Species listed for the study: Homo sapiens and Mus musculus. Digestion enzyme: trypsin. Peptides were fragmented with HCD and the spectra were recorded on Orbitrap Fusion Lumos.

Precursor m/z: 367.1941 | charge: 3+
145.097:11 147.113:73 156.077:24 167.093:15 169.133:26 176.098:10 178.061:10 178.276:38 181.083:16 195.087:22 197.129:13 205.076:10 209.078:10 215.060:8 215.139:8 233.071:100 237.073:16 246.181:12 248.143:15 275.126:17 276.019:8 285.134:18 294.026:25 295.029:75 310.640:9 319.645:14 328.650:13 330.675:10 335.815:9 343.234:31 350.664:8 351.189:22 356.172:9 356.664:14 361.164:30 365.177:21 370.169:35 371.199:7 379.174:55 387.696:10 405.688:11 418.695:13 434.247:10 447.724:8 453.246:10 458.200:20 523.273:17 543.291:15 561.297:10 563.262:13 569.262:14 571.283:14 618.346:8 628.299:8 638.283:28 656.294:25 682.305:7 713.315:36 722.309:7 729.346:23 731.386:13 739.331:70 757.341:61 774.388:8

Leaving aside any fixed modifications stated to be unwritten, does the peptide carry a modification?
No.

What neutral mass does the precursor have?
1098.560 Da, found by subtracting 1.00728 from the m/z and multiplying the difference by 3.

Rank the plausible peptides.
GHRMSSTPVK
P(correct): 0.99

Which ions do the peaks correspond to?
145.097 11 ?
147.113 73 y1
156.077 24 ?
167.093 15 a2
169.133 26 PV-CO internal
176.098 10 b3(2+)
178.061 10 ?
178.276 38 ?
181.083 16 ?
195.087 22 b2
197.129 13 PV internal
205.076 10 ?
209.078 10 ?
215.060 8 ?
215.139 8 ?
233.071 100 ?
237.073 16 ?
246.181 12 y2
248.143 15 ?
275.126 17 ?
276.019 8 ?
285.134 18 b5(2+)
294.026 25 ?
295.029 75 ?
310.640 9 ?
319.645 14 b6-H2O(2+)
328.650 13 b6(2+)
330.675 10 ?
335.815 9 ?
343.234 31 y3
350.664 8 ?
351.189 22 b3
356.172 9 ?
356.664 14 ?
361.164 30 ?
365.177 21 ?
370.169 35 b7-H2O(2+)
371.199 7 ?
379.174 55 b7(2+)
387.696 10 ?
405.688 11 ?
418.695 13 b8-H2O(2+)
434.247 10 ?
447.724 8 ?
453.246 10 y8(2+)
458.200 20 ?
523.273 17 ?
543.291 15 ?
561.297 10 ?
563.262 13 ?
569.262 14 b5
571.283 14 ?
618.346 8 y6
628.299 8 a6
638.283 28 b6-H2O
656.294 25 b6
682.305 7 ?
713.315 36 ?
722.309 7 ?
729.346 23 a7
731.386 13 ?
739.331 70 b7-H2O
757.341 61 b7
774.388 8 ?

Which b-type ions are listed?
b2, b3, b5, b6 and b7.